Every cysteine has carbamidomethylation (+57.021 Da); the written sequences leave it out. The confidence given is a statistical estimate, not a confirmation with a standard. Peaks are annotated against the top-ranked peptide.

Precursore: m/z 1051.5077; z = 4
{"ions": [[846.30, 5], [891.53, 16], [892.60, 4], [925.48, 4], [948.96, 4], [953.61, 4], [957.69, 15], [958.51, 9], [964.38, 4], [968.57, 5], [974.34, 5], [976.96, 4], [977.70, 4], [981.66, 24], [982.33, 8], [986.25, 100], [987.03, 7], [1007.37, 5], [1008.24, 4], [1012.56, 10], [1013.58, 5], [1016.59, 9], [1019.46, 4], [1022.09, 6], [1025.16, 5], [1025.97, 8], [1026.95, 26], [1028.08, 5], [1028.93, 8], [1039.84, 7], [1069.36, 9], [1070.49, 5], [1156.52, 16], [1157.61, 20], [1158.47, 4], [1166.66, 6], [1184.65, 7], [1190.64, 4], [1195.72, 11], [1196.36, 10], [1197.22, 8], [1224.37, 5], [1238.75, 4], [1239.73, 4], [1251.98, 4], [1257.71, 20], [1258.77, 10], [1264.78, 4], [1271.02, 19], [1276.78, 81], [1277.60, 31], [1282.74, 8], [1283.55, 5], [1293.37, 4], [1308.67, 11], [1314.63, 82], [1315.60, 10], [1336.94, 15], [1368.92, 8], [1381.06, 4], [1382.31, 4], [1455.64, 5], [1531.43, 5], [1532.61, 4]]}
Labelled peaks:
| m/z | ion |
|---|---|
| 1012.56 | y9 |
| 1069.36 | y10 |
| 1156.52 | y11 |
| 1336.94 | y23++ |
| 891.53 | y23+++ |
| 1195.72 | y30+++ |
| 1276.78 | y33+++ |
| 1314.63 | y34+++ |
| 1531.43 | b13 |
| 1455.64 | b24++ |
| 1016.59 | b25+++ |
| 1013.58 | y9 13C |
| 1070.49 | y10 13C |
| 1532.61 | b13 13C |
Top candidate: VYIGGEDYEKEFTPKDYLTTYYSFHSGPVAEQEIVK
Conf.: high
Chemical formula: C195H280N42O62
Error: -0.7 ppm
Share of listed intensity explained: 36%
Protein: Indolethylamine N-methyltransferase (Inmt, P40936)
Protein positions: 5-40
Organism: Mus musculus
Observed mass: 4202.002 Da
Order taken from the database: V1-Y2, G4-E6, D7-T13, P14-F24, P28-K36

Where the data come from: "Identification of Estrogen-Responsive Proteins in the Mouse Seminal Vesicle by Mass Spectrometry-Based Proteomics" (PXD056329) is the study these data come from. organism=Mus musculus. Seminal vesicles lysed in 8 M urea/ammonium bicarbonate, reduced, alkylated, trypsin digested; nanoLC (EASY-Spray PepMap C18, 2 h gradient) DDA on LTQ Orbitrap Velos Pro, CID MS/MS in ion trap; label-free quantification. Experimental condition: strain: CD-1; material: seminal vesicle; health: orchidectomized; treatment: vehicle (corn oil); time: 5 days daily injection, 24 h after last dose. The digesting enzyme was trypsin. The instrument was LTQ Orbitrap Velos. MS2 resolution: low (0.5 m/z tolerance).